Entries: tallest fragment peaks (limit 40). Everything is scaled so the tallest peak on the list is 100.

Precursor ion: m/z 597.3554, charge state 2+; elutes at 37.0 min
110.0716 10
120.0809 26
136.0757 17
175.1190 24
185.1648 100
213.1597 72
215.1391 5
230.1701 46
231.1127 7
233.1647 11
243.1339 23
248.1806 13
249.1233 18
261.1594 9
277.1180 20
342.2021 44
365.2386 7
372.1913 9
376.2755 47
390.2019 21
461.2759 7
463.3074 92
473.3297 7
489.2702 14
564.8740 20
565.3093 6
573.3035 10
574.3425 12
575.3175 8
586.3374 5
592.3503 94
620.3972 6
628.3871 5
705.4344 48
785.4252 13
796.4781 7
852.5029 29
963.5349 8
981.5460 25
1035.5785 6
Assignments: y1+ +K(tmt) (376.2755), y2+ +S (463.3074), y3+ +E (592.3503), y4+ +L (705.4344), y5+ +F (852.5029), y6+ +E (981.5460), b2+ +VI (213.1597), b3+ +E (342.2021), b4+ +F (489.2702), y3-H2O+ (574.3425), y6-H2O+ (963.5349), a2+ (185.1648), a4+ (461.2759), internal IE-CO (215.1391), internal FL-CO (233.1647), internal IE (243.1339), internal EF-CO (249.1233), internal FL (261.1594), internal EF (277.1180), internal IEF-H2O (372.1913), internal IEF (390.2019), Imm-F (120.0809), whole tag (230.1701)
Top hit: VIEFLESK(tmt)
Confidence: very strong, 99%
Alternatives: none found
Calculated monoisotopic mass: 1192.6906 Da
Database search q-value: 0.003
Protein: Dissimilatory sulfite reductase-asociated protein DsvD (DQK91_03405, A0A6P1ZJF5)
Residues: 8-15
Taxon: Oceanidesulfovibrio marinus
Neutral mass: 1192.696 Da
Stretches of unproven order: V1-I2

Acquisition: The sample originates from Oceanidesulfovibrio marinus. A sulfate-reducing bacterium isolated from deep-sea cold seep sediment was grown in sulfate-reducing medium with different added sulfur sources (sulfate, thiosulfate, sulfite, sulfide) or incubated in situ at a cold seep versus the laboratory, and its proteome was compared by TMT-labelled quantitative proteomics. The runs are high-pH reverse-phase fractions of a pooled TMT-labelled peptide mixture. Experimental condition: run type: fraction series; strain: CS1; material: cells. Protease for the digest: trypsin. The mass spectrometer used was Q Exactive Plus, with HCD as the fragmentation method.